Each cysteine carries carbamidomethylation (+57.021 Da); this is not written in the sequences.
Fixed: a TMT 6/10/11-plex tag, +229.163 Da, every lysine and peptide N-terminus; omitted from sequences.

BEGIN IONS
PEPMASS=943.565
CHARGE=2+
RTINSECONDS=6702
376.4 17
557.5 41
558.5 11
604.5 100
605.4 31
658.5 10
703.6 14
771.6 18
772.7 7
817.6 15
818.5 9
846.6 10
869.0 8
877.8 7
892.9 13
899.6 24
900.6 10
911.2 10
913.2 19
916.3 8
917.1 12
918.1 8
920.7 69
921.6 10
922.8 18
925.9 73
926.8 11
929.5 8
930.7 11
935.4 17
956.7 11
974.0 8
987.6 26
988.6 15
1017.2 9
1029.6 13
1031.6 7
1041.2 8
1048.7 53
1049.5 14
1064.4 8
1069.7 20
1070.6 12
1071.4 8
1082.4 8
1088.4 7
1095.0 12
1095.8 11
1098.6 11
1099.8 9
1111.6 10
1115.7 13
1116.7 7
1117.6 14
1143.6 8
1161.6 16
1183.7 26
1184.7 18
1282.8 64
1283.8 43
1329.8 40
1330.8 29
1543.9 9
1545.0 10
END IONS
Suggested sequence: IVDTIQGLNVPMK
Reliability: 0.99
Monoisotopic mass: 1885.1113 Da; Share of listed intensity explained: 55%; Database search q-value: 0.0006; Protein match: Nuclear pore complex protein Nup214 (Nup214, Q80U93); Taxon: Mus musculus; Measured neutral mass: 1885.115 Da
Ions assigned: 604.5 y3, 1282.8 b10, 1283.8 b10 iso1, 557.5 b3, 1329.8 y10, 605.4 y3 iso1, 1330.8 y10 iso1, 1183.7 b9, 987.6 y7, 899.6 b6, 1069.7 b8, 1184.7 b9 iso1, 771.6 b5, 376.4 y1, 988.6 y7 iso1, 817.6 y5, 703.6 y4, 1115.7 y8, 1070.6 b8 iso1, 956.7 b7, 558.5 b3 iso1, 930.7 y6, 1545.0 y12 iso1, 900.6 b6 iso1, 658.5 b4, 818.5 y5 iso1, 1543.9 y12, 1116.7 y8 iso1

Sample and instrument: The sample material stems from Mus musculus. Sample conditions: strain: CL4 TCR transgenic BALB/c; material: CD8+ cytotoxic T cells; medium: IL-2 medium; extract: streptavidin pull-down of APEX2 biotinylated proteins. Digestion protease: trypsin. Fragmentation: CID; instrument: Orbitrap Fusion. MS2 resolution: low (0.5 m/z tolerance).